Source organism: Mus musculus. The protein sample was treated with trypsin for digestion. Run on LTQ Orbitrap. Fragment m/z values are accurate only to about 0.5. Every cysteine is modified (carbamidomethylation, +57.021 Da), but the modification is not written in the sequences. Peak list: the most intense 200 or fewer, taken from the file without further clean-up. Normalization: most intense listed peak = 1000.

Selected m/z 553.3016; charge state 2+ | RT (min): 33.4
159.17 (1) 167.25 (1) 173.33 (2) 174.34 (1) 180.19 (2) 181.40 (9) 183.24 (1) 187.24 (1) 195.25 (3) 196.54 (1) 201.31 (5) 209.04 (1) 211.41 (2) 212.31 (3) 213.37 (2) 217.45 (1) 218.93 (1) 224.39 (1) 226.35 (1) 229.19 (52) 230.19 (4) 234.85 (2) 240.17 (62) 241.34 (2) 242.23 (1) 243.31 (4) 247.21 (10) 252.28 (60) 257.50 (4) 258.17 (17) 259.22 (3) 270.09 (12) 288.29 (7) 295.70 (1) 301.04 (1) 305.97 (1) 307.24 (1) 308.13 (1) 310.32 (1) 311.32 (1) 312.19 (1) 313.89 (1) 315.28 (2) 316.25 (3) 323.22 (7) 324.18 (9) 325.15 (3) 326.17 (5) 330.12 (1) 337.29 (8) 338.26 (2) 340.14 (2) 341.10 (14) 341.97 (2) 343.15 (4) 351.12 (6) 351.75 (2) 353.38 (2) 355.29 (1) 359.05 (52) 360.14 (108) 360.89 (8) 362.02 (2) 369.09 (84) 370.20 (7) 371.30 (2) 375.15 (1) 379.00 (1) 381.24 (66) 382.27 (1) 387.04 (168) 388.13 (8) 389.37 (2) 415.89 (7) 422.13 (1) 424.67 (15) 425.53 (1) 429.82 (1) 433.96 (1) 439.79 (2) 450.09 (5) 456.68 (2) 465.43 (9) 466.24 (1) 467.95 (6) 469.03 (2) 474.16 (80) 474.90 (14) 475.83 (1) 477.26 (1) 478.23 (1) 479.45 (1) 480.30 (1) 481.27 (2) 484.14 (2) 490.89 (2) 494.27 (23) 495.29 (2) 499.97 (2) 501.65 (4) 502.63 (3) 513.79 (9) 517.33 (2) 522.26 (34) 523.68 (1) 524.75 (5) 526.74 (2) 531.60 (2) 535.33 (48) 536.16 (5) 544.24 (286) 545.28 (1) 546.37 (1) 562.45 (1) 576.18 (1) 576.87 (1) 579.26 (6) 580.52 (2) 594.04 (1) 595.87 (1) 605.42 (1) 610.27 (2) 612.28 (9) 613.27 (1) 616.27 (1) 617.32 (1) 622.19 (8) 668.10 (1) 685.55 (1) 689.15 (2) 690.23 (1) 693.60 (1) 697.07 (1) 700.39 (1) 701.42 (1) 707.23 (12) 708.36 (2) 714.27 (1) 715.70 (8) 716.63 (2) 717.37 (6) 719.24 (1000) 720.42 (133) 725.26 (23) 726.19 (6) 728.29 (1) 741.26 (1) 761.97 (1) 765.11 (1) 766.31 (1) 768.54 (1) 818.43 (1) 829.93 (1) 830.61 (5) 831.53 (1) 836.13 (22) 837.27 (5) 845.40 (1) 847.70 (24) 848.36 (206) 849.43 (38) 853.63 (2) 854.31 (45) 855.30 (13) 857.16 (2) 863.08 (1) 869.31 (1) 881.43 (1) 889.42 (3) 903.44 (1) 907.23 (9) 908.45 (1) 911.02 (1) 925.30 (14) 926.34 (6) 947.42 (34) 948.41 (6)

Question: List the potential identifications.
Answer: GTVEPQLEAR(+6.02)
Match probability: 0.99

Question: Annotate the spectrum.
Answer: 719.24 y6 | 544.24 precursor-H2O 2+ | 848.36 y7 | 387.04 b4 | 720.42 y6 isotope | 360.14 y6 2+ | 369.09 b4-H2O | 474.16 y8 2+ | 381.24 y3 | 240.17 b3-H2O | 252.28 y2 | 359.05 a4 | 854.31 b8 | 849.43 y7 isotope | 947.42 y8 | 725.26 b7 | 494.27 y4 | 836.13 b8-H2O | 855.30 b8 isotope | 388.13 b4 isotope | 370.20 b4-H2O isotope | 726.19 b7 isotope | 948.41 y8 isotope | 837.27 b8-H2O isotope | 495.29 y4 isotope | 382.27 y3 isotope